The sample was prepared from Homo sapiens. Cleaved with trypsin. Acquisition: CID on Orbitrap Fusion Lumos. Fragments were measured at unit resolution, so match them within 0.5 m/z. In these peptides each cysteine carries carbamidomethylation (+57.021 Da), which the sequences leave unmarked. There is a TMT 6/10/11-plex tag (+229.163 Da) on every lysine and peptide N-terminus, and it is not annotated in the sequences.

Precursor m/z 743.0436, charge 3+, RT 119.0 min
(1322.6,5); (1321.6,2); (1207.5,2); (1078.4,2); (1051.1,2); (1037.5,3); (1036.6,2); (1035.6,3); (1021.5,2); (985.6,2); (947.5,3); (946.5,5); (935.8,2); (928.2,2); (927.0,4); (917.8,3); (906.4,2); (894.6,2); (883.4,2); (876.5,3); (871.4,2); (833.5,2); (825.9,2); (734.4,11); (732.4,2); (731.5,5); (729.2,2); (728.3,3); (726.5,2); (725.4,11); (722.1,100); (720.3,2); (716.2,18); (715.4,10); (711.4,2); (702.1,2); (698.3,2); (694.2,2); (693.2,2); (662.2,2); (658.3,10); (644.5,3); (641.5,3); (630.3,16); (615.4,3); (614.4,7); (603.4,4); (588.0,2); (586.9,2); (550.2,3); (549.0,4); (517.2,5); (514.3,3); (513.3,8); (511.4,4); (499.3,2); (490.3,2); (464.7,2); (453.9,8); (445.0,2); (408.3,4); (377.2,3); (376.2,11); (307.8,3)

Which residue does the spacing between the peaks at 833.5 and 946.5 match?
Here the gap is 113.0, a match for leucine or isoleucine (L/I) with its residue mass of 113.1.

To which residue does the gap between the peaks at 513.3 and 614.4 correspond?
A residue mass of 101.0, that of threonine (T), matches the observed gap of 101.1.

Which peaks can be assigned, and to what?
376.2  y1
513.3  y2
614.4  y3
1021.5  y6
641.5  y8++
833.5  b5
946.5  b6
1321.6  b9
725.4  y4-H2O
715.4  b4-NH3
377.2  y1 13C
514.3  y2 13C
615.4  y3 13C
726.5  y4-H2O 13C
947.5  b6 13C

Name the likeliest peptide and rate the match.
NLM(+15.99)QTLMEDYETHK
Conf.: high, 98%
Other contenders: none close

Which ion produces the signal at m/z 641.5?
You are looking at y8++ at m/z 641.5, which corresponds to the last 8 residues (MEDYETHK), charge 2+.

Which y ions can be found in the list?
y1, y2, y3, y6 and y8.

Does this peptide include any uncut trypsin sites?
Zero missed sites.

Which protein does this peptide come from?
PALM2-AKAP2 fusion protein (PALM2AKAP2, Q9Y2D5), residues 1034 to 1047.